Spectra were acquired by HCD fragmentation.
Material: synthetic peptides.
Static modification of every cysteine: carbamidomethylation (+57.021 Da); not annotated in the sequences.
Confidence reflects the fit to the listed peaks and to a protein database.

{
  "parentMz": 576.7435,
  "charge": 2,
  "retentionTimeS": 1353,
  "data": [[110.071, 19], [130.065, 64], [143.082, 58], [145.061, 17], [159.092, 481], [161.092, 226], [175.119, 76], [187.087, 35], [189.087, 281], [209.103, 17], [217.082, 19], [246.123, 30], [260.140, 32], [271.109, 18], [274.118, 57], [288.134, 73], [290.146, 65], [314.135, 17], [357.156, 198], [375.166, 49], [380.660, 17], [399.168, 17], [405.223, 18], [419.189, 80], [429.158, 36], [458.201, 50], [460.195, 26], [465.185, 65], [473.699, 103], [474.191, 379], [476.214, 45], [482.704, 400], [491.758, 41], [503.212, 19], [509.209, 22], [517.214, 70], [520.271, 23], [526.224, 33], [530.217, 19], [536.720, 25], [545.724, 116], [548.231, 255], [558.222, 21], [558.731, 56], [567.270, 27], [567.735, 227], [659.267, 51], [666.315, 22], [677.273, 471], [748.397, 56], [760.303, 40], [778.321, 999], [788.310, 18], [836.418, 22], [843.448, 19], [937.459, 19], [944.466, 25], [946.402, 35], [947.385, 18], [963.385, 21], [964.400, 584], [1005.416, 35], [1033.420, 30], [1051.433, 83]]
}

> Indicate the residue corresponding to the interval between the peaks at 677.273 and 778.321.
The gap comes to 101.048. The residue that fits is threonine (T), residue mass 101.048.

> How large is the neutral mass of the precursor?
Taking the proton mass 1.00728 off the m/z and then multiplying by 2 gives 1151.472 Da.

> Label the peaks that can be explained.
159.092 Imm-W
161.092 a2
175.119 y1
189.087 b2
246.123 internal SW-28
260.140 internal WT-28
274.118 internal SW
288.134 internal WT
290.146 y2
357.156 b3-18
375.166 b3
380.660 y6-18(2+)
419.189 y3
458.201 b4-18
473.699 y7-18(2+)
474.191 y7-17(2+)
476.214 b4
482.704 y7(2+)
517.214 y8-18(2+)
526.224 y8(2+)
530.217 y4-18
548.231 y4
567.735 parent-18(2+)
659.267 y5-18
677.273 y5
778.321 y6
964.400 y7
1033.420 y8-18
1051.433 y8

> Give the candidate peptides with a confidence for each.
TSWTEEEDR
Estimated probability: 99%

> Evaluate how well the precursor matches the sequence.
Taking 576.7438 as the calculated m/z, the error equals -0.6 ppm.

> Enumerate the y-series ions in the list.
y1, y2, y3, y4, y5, y6, y7 and y8.

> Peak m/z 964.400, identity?
Peak m/z 964.400 -> y7: the last 7 residues (WTEEEDR), charge 1+.